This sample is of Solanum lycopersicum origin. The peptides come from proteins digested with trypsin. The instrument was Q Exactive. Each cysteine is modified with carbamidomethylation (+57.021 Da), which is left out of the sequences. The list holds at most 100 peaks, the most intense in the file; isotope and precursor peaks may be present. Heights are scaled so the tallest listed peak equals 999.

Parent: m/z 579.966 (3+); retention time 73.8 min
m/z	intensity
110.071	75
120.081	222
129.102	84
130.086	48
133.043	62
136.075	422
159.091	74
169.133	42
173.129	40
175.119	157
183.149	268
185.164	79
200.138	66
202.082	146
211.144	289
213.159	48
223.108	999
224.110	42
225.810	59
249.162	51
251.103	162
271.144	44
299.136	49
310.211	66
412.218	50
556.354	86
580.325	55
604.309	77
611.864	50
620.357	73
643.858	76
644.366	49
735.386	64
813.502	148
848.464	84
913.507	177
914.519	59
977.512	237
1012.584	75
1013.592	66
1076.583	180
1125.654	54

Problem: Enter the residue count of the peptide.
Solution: It has 15 residues.

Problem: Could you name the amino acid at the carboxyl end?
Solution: Arginine [R].

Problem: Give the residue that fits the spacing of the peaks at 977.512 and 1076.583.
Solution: Measured gap 99.071 versus residue mass 99.068: a match to valine (V).

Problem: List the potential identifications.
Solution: SYSNPLVELDGM(+15.99)LKR, probability 99%

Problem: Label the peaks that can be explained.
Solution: 175.119: y1, 620.357: y5, 735.386: y6, 848.464: y7, 977.512: y8, 1076.583: y9, 643.858: y11++, 251.103: b2, 200.138: y3-NH3++, 556.354: y5-CH4SO, 913.507: y8-CH4SO, 1012.584: y9-CH4SO, 611.864: y11-CH4SO++, 223.108: a2, 183.149: int PL-CO, 185.164: int LV-CO, 202.082: int SN, 211.144: int PL, 213.159: int LV, 299.136: int SNP, 310.211: int PLV, 412.218: int SNPL, 136.075: Imm-Y, 224.110: a2 iso1, 1013.592: y9-CH4SO iso1

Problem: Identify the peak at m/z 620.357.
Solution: The signal at m/z 620.357 is annotated y5: the last 5 residues (GMLKR), charge 1+.

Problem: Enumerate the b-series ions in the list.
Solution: b2.

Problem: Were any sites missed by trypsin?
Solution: 1, namely after K14.

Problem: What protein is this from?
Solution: 2-oxoglutarate-dependent dioxygenase DAO (23DOX, A0A6F8PJG0), residues 131 to 145 (other genes whose proteins hold it: 1).